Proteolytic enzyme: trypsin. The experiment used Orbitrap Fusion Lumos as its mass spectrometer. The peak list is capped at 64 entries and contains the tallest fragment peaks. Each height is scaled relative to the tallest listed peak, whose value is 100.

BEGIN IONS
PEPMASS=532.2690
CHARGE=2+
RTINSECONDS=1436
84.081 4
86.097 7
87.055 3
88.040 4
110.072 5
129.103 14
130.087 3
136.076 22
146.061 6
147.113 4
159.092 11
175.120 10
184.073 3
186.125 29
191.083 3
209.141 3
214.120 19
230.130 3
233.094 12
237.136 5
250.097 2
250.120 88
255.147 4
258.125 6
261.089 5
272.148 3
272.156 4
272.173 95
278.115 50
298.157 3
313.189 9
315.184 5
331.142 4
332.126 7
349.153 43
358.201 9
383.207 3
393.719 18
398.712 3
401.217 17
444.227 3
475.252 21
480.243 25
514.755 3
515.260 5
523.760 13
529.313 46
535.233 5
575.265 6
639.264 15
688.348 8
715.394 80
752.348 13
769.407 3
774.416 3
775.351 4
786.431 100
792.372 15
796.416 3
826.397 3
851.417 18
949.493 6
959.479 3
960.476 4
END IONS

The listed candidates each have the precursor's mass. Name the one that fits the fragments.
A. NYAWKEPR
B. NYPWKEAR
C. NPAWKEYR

A

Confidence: 99%
Fragment matches: 175.12 -> y1, 272.17 -> y2, 401.22 -> y3, 529.31 -> y4, 715.39 -> y5, 358.20 -> y5^2, 786.43 -> y6, 393.72 -> y6^2, 949.49 -> y7, 475.25 -> y7^2, 278.12 -> b2, 349.15 -> b3, 535.23 -> b4, 792.37 -> b6, 255.15 -> y2-17, 383.21 -> y3-18, 769.41 -> y6-17, 261.09 -> b2-17, 331.14 -> b3-18, 332.13 -> b3-17, 775.35 -> b6-17, 87.06 -> a1, 250.12 -> a2, 523.76 -> p-17^2, 230.13 -> internal AW-28, 258.13 -> internal AW, 315.18 -> internal WK, 444.23 -> internal WKE, 84.08 -> K-17 immonium, 136.08 -> Y immonium, 159.09 -> W immonium
Probably mixed in: NVVLGQM[Oxidation]C[Carbamidomethyl]K/2 at m/z 532.76, with 147.11 -> y1, 214.12 -> b2, 313.19 -> b3, 639.26 -> y5, 752.35 -> y6, 851.42 -> y7